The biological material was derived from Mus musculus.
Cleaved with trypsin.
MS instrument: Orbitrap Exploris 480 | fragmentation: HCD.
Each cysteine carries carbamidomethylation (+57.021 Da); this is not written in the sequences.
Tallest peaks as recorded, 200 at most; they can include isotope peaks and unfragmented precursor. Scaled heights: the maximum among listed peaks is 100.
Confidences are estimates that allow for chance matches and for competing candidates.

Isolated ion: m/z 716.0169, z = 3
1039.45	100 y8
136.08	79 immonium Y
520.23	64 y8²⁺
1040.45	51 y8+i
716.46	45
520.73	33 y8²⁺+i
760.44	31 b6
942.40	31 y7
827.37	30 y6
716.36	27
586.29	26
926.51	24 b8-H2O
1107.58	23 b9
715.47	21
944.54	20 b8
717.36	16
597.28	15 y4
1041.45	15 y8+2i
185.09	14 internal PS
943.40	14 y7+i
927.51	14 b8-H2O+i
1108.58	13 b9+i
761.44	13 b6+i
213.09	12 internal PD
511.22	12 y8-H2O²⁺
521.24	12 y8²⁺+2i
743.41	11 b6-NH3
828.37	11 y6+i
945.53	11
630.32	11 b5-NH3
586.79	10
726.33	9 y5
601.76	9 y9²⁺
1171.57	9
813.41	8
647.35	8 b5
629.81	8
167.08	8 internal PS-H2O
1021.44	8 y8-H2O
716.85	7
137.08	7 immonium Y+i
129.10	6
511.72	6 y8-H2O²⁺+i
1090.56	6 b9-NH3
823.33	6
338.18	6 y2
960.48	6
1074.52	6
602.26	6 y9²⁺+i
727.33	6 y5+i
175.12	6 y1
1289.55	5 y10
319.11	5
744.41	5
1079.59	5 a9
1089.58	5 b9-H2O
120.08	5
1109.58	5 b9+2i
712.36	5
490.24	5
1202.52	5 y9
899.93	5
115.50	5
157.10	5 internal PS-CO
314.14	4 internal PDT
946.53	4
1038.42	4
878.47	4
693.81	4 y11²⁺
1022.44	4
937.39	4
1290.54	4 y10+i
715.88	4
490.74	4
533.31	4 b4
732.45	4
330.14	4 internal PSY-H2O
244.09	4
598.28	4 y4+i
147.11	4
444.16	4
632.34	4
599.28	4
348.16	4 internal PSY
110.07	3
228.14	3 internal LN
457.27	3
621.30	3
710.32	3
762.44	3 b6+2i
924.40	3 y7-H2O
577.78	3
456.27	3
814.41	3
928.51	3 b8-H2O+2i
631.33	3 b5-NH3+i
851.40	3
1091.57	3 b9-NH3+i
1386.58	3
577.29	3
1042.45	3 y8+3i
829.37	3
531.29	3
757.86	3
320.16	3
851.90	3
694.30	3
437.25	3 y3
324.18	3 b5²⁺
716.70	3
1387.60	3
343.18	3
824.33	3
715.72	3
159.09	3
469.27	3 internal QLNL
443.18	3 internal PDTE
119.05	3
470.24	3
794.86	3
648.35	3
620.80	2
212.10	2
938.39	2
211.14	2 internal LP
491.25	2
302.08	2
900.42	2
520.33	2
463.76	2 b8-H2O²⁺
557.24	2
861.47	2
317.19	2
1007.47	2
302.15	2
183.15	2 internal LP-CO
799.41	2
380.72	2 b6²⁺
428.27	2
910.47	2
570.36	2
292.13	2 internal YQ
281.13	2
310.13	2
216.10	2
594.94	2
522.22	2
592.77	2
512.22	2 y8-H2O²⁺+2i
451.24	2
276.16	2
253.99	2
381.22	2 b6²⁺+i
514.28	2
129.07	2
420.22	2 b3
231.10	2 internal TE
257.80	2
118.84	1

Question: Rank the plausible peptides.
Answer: KYQLNLPSYPDTECVYR
Conf.: almost certain

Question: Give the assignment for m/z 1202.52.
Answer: The peak at m/z 1202.52 belongs to y9, i.e. the last 9 residues (YPDTECVYR), charge 1+.

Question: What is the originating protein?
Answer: NAD(P)H-hydrate epimerase (Naxe, Q8K4Z3), residues 264 to 280.

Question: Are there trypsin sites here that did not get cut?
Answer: n = 1; after K1.

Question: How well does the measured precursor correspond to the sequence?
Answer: The mass error is +4.1 ppm, as the calculated m/z is 716.0140.